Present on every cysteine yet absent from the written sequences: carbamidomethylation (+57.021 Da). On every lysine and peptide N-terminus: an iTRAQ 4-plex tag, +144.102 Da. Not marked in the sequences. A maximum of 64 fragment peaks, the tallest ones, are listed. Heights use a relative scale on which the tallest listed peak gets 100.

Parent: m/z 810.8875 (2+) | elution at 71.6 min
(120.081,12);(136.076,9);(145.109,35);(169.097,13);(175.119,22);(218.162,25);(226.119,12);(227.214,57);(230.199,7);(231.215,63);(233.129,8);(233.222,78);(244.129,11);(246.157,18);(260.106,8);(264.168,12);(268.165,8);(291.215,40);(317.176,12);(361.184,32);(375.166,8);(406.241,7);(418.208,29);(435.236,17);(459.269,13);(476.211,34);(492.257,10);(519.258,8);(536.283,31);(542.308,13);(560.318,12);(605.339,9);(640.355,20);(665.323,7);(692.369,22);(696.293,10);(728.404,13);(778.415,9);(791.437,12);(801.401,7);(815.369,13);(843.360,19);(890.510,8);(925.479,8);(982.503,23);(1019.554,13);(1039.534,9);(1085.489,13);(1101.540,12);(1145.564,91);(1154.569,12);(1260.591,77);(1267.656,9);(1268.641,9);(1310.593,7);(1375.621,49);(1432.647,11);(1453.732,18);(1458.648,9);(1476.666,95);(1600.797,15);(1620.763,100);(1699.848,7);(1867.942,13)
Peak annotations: y1+ +R 175.119; y3+ +PY 435.236; y4+ +T 536.283; y5+ +E 665.323; y6+ +L 778.415; y7+ +F 925.479; y8+ +G 982.503; y9+ +Y 1145.564; y10+ +D 1260.591; y11+ +N(+0.98) 1375.621; b1+ +T 246.157; b2+ +N(+0.98) 361.184; b3+ +D 476.211; b5+ +YG 696.293; b6+ +F 843.360; b8+ +LE 1085.489; y3-NH3+ 418.208; y4-NH3+ 519.258; a1+ 218.162; a6+ 815.369; precursor+ 1620.763; immonium F 120.081; immonium Y 136.076; tag ion 145.109
Ranking:
* TN(+0.98)DYGFLETPYR (high, 99%)
Chemical formula: C71[13C]3H105N16[15N]O24
Mass error: +0.9 ppm
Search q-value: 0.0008

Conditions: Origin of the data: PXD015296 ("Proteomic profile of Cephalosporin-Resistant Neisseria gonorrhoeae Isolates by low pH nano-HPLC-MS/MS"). Source species: Neisseria gonorrhoeae. Proteins were subjected to digestion with trypsin. Measured on Q Exactive.